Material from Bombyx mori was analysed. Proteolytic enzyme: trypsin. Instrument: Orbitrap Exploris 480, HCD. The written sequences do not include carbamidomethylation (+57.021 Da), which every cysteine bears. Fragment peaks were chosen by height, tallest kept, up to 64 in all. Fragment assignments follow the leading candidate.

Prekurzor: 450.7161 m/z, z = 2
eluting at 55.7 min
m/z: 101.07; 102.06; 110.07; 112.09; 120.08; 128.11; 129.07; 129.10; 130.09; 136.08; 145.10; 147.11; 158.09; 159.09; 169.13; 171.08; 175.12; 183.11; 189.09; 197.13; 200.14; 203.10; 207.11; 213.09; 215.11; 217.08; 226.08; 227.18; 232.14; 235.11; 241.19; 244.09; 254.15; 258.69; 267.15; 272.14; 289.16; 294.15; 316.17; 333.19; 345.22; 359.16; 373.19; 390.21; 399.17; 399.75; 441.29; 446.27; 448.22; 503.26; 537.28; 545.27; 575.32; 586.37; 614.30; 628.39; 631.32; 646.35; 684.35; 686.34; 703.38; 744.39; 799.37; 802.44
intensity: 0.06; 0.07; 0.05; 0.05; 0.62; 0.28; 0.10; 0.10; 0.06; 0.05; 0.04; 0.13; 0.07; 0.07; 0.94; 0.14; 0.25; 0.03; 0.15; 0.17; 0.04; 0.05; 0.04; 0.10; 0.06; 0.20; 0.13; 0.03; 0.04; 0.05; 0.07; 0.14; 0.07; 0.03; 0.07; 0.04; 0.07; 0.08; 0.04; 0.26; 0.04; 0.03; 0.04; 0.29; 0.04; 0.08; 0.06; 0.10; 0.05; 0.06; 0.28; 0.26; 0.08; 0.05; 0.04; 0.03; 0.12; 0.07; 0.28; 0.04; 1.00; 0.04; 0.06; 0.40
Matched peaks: 175.12 = y1 +R, 232.14 = y2 +G, 289.16 = y3 +G, 390.21 = y4 +T, 537.28 = y5 +F, 684.35 = y6 +F, 799.37 = y7 +D, 217.08 = b2 +TD, 158.09 = y1-17, 215.11 = y2-17, 272.14 = y3-17, 373.19 = y4-17, 189.09 = a2, 112.09 = Imm-R-17, 120.08 = Imm-F
Candidate: TDFFTGGR
Match probability: 0.99
PTMs: none; Chemical formula: C40H57N11O13; Calculated monoisotopic mass: 899.4137 Da; Error: +4.3 ppm; Matched intensity: 29%; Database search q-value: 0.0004; Measured neutral mass: 899.418 Da; Residues whose order the peaks leave open: none